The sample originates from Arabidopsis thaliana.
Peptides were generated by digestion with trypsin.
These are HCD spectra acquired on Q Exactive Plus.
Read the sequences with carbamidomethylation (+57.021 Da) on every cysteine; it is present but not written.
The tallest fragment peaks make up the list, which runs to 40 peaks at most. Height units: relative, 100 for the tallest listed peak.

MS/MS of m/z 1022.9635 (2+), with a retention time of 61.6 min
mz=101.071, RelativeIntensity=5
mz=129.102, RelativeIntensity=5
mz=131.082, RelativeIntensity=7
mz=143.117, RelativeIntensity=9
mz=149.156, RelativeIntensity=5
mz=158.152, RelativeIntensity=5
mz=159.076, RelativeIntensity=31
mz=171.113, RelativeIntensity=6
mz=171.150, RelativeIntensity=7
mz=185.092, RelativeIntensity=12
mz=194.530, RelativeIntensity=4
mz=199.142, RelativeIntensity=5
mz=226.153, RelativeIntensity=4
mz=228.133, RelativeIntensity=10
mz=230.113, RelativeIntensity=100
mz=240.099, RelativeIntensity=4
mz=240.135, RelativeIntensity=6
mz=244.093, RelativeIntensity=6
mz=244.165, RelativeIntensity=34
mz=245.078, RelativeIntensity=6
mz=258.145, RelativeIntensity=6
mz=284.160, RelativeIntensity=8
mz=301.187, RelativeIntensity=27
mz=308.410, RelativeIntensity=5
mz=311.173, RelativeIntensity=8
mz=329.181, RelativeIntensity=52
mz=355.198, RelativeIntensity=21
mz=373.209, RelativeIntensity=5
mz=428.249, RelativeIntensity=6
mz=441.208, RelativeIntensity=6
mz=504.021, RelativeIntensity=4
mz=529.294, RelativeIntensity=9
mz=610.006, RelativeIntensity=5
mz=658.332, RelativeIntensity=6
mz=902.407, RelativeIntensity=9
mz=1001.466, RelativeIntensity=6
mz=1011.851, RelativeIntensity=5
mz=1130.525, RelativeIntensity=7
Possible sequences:
- SAAVVQDDEEVDEEGVEPK, probability 99%
Mods: none
Calculated mass: 2043.9120 Da
Intensity explained: 84%
Backbone bonds with an ion: 11 of 18
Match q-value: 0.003
Residues the ladder does not order: S1-A2, Q6-E9, D12-E13, G15-V16, P18-K19
Peaks accounted for: 244.165 y(2), 373.209 y(3), 529.294 y(5), 658.332 y(6), 902.407 y(8), 1001.466 y(9), 1130.525 y(10), 159.076 b(2), 230.113 b(3), 329.181 b(4), 428.249 b(5), 129.102 y(1)-18, 226.153 y(2)-18, 355.198 y(3)-18, 311.173 b(4)-18, 131.082 a(2), 301.187 a(4), 143.117 int AV-28, 171.113 int AV, 171.150 int VV-28, 199.142 int VV, 228.133 int VQ, 244.093 int QD, 245.078 int DE, 101.071 imm Q